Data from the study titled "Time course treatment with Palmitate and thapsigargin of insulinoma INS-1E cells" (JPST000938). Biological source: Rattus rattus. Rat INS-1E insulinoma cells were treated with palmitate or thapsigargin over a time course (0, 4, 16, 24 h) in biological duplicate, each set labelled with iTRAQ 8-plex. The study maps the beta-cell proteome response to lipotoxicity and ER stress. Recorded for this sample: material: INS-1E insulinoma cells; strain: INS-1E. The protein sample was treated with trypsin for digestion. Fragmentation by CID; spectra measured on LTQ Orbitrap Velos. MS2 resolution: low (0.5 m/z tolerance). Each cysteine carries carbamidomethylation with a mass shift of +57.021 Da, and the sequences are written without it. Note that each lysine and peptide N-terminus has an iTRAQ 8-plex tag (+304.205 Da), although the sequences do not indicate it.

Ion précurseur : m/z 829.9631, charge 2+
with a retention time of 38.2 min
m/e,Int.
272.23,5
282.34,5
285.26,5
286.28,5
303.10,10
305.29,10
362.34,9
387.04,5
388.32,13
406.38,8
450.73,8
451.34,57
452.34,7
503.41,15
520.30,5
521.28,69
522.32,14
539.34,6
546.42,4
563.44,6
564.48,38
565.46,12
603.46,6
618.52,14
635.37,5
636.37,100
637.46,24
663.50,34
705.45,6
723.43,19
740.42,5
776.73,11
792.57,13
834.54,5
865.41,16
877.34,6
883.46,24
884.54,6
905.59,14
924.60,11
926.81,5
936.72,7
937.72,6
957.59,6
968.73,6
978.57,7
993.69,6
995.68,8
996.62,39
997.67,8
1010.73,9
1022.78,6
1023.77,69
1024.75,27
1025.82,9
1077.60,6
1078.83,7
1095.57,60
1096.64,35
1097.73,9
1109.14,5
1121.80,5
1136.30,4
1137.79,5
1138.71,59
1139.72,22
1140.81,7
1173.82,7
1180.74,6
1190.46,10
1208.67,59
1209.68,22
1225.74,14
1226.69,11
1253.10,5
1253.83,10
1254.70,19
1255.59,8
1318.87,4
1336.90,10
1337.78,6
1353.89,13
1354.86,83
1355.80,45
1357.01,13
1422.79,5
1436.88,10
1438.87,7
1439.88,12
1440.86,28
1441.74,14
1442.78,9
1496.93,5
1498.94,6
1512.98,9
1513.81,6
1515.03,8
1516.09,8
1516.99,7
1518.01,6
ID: TDDSCIVLK (99%)
Modified residues: only the fixed ones
Theoretical neutral mass: 1657.9170 Da
Matched intensity: 59%
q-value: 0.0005
Precursor neutral mass: 1657.912 Da
Fragment matches: 406.38 is b1, 451.34 is y1, 452.34 is y1 M+1, 503.41 is b2-H2O or y6-H2O²⁺, 521.28 is b2, 522.32 is b2 M+1, 546.42 is y2-H2O, 564.48 is y2, 565.46 is y2 M+1, 618.52 is y8-H2O²⁺ or b3-H2O, 636.37 is b3, 637.46 is b3 M+1, 663.50 is y3, 705.45 is b4-H2O, 723.43 is b4, 776.73 is y4, 865.41 is b5-H2O, 883.46 is b5, 884.54 is b5 M+1, 936.72 is y5, 937.72 is y5 M+1, 978.57 is b6-H2O, 996.62 is b6, 997.67 is b6 M+1, 1023.77 is y6, 1024.75 is y6 M+1, 1077.60 is b7-H2O, 1095.57 is b7, 1096.64 is b7 M+1, 1138.71 is y7, 1139.72 is y7 M+1, 1180.74 is a8, 1208.67 is b8, 1209.68 is b8 M+1, 1253.83 is y8